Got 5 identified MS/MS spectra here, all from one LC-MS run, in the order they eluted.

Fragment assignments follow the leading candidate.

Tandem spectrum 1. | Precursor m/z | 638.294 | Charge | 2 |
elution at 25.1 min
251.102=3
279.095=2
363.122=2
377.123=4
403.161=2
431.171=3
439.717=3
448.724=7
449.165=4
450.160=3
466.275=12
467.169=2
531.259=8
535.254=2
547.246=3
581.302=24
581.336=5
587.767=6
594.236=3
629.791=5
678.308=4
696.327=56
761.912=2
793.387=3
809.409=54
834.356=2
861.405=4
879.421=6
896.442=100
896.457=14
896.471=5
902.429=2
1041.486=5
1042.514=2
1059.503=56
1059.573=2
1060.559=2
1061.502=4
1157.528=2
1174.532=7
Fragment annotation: y(3) = 466.275, y(4) = 581.302, y(5) = 696.327, y(6) = 809.409, y(7) = 896.442, y(7)(2+) = 448.724, y(8) = 1059.503, y(9) = 1174.532, y(9)(2+) = 587.767, b(4) = 467.169, y(7)-17 = 879.421, y(7)-18(2+) = 439.717, y(8)-18 = 1041.486, b(4)-18 = 449.165, YS internal = 251.102, DY internal = 279.095, SLDD internal = 431.171
Candidate: TDYSLDDYKR
Posterior probability: 99%

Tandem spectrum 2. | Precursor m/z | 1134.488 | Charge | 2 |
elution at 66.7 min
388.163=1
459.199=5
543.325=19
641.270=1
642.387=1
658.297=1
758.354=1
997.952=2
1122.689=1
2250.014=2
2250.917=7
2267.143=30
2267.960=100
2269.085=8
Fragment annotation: y(4) = 543.325, y(5) = 642.387, b(3) = 388.163, b(4) = 459.199, b(6) = 658.297, b(6)-17 = 641.270, parent = 2267.960
Candidate: C(+57.02)NLAAQTC(+57.02)EDDTC(+57.02)SVPWLK
Posterior probability: 90%

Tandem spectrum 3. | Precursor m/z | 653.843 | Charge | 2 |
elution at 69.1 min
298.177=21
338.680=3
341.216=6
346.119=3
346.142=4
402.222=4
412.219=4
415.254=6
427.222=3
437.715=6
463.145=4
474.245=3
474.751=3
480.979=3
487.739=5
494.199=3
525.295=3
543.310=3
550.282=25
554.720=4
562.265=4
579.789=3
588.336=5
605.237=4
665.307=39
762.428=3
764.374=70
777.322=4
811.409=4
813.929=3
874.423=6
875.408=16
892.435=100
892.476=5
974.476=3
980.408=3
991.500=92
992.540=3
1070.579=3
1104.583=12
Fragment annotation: y(4) = 550.282, y(5) = 665.307, y(6) = 764.374, y(7) = 892.435, y(8) = 991.500, y(9) = 1104.583, b(4) = 415.254, b(5) = 543.310, y(7)-18 = 874.423, y(7)-17 = 875.408, y(7)-18(2+) = 437.715, y(8)-17 = 974.476, y(8)-17(2+) = 487.739, b(3)-18 = 298.177, b(5)-18 = 525.295, IVQ internal = 341.216, VDM internal = 346.142
Candidate: TTIVQVDMMIR
Posterior probability: 99%

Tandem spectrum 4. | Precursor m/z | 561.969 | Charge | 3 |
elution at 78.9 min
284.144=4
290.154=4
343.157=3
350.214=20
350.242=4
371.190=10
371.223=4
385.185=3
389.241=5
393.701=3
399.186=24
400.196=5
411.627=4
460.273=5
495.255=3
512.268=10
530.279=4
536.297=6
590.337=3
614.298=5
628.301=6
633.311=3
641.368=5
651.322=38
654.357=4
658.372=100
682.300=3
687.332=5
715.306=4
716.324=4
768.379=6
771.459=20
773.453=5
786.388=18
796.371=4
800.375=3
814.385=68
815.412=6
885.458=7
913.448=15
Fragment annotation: y(3) = 389.241, y(4) = 460.273, y(6) = 658.372, y(7) = 771.459, b(3) = 350.214, b(4) = 536.297, b(5) = 651.322, b(6) = 814.385, b(7) = 913.448, y(3)-18 = 371.223, b(5)-18 = 633.311, b(6)-18 = 796.371, a(6) = 786.388, a(7) = 885.458, PTAE internal = 399.186, PTAEI internal = 512.268
Candidate: VHLWDYVIPTAEIK
Posterior probability: 90%

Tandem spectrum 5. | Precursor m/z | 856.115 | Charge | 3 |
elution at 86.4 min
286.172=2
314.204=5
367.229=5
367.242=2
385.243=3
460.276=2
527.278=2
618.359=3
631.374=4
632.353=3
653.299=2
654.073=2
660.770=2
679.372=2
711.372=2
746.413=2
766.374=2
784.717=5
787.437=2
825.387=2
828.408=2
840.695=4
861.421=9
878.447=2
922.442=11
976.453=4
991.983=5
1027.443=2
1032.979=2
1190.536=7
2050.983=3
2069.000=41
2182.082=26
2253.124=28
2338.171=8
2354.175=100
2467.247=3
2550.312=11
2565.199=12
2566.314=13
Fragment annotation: y(5) = 631.374, y(7) = 861.421, y(8) = 976.453, y(10) = 1190.536, y(18) = 2069.000, y(19) = 2182.082, y(20) = 2253.124, y(21) = 2354.175, y(22) = 2467.247, b(3) = 314.204, b(4) = 385.243, b(12)(2+) = 632.353, y(18)-18 = 2050.983, b(4)-18 = 367.229, parent = 2566.314, ITA internal = 286.172
Candidate: VITAISNNVHTLLDVDDDLETLR
Posterior probability: 99%

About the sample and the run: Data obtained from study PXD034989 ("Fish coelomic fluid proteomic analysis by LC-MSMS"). Protease for the digest: trypsin. Instrument | timsTOF Pro.